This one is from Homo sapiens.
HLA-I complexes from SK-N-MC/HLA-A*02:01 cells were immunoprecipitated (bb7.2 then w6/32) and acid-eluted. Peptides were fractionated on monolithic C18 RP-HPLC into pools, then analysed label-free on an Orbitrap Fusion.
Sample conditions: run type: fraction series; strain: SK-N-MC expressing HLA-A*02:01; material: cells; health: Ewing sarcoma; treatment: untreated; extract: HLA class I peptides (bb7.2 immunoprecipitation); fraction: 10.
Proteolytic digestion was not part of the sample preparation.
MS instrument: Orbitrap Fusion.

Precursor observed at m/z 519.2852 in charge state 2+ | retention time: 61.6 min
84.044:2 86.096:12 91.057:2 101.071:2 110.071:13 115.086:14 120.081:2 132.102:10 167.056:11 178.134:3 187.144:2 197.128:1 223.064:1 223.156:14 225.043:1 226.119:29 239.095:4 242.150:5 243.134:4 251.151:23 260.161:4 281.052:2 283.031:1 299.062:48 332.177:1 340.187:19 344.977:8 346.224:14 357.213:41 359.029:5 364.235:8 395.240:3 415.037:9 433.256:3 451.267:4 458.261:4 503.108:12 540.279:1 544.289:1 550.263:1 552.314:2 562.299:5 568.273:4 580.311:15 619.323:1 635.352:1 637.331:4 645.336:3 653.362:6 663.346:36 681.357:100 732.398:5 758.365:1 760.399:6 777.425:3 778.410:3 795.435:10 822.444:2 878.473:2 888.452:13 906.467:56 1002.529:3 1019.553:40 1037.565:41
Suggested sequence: HLLSETPQL
Certainty: 0.99
Modified residues: none
Molecular formula: C46H76N12O15
Calculated mass: 1036.5553 Da
Mass error: +0.5 ppm
Explained intensity: 70%
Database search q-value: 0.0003
From protein: Immunoglobulin superfamily member 10 (IGSF10, Q6WRI0)
Location: 392-400
Taxon: Homo sapiens
Neutral mass: 1036.556 Da
Order taken from the database: H1-L2
Fragment annotation:
ion	m/z
immonium E-H2O	84.04
immonium L/I	86.10
immonium Q	101.07
immonium H	110.07
y1	132.10
a2	223.16
internal PQ	226.12
y2-H2O	242.15
y2-NH3	243.13
b2	251.15
y2	260.16
b6-H2O++	332.18
y3-NH3	340.19
b3-H2O	346.22
y3	357.21
b3	364.24
b4-H2O	433.26
b4	451.27
y4	458.26
a5	552.31
b5-H2O	562.30
b5	580.31
a6	653.36
b6-H2O	663.35
b6	681.36
b7-H2O	760.40
b7	778.41
a8	878.47
b8-H2O	888.45
b8	906.47
parent	1037.57